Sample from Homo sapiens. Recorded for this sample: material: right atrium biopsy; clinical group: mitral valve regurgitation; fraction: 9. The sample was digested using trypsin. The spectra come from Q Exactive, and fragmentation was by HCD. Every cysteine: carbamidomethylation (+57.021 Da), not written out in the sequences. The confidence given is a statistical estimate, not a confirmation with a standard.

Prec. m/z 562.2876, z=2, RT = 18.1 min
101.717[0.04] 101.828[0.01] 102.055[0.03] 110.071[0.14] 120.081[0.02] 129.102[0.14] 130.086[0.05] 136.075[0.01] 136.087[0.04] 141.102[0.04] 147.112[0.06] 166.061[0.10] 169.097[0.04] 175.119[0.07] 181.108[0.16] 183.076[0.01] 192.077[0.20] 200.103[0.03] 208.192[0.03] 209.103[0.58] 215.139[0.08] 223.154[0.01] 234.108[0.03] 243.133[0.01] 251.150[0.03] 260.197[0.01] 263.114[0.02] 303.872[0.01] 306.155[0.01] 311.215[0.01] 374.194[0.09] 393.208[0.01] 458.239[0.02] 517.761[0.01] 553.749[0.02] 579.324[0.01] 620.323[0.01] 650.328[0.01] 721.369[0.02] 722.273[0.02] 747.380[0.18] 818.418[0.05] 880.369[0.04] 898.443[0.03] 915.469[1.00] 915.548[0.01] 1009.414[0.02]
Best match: AHPAPSMGSLR - 0.99
Modifications: none; Formula: C47H78N16O14S; Calculated mass: 1122.5604 Da; Precursor error: +0.2 ppm; Matched intensity: 68%; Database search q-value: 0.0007; From protein: Signal-induced proliferation-associated 1-like protein 2 (SIPA1L2, Q9P2F8); Protein positions: 1533-1543; Taxon: Homo sapiens; Precursor neutral mass: 1122.561 Da; Order taken from the database: A1-H2, S6-L10
Labelled peaks: y1 +R at 175.119, y6 at 650.328, y7 +P at 747.380, y7(2+) at 374.194, y8 +A at 818.418, y9 +P at 915.469, y9(2+) at 458.239, b2 +AH at 209.103, b3 +P at 306.155, y9-NH3 at 898.443, y10-H2O(2+) at 517.761, a2 at 181.108, int PA-CO at 141.102, int PA at 169.097, imm H at 110.071